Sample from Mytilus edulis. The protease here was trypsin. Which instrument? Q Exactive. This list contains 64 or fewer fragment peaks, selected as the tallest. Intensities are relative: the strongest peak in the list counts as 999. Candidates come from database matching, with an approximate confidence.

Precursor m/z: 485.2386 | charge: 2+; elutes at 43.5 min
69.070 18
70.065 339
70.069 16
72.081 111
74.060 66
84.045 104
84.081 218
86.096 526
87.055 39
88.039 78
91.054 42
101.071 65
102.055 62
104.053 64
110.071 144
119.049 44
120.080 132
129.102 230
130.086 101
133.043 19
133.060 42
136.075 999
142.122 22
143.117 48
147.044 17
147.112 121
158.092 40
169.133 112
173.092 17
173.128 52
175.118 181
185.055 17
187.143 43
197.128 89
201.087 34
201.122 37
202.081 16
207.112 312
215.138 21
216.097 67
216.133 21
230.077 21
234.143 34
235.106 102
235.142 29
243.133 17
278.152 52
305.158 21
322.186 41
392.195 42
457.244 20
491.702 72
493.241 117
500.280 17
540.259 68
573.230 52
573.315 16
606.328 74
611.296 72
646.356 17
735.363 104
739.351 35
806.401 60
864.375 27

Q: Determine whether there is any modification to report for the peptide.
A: No reportable modification.

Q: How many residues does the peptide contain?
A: The peptide is 8 residues long.

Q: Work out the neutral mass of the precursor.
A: 968.463 Da, which is the difference m/z − 1.00728 multiplied by 2.

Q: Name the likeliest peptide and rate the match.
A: YAEITNMK 99%

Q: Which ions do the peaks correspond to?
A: 136.08 imm Y; 86.10 imm L/I; 207.11 a2; 129.10 y1-H2O; 84.08 imm K-NH3; 147.11 y1; 493.24 y4; 735.36 y6; 84.05 imm E-H2O; 235.11 b2; 130.09 y1-NH3; 197.13 int IT-H2O; 606.33 y5; 216.10 int TN; 74.06 imm T; 104.05 imm M; 102.06 imm E; 806.40 y7; 278.15 y2; 187.14 int IT-CO; 392.20 y3; 87.06 imm N; 201.09 int AE; 215.14 int IT; 243.13 int EI; 173.09 int AE-CO

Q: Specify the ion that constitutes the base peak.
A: The signal at m/z 136.075 is annotated imm Y: the immonium ion of tyrosine.

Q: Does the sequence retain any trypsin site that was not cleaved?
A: There are none.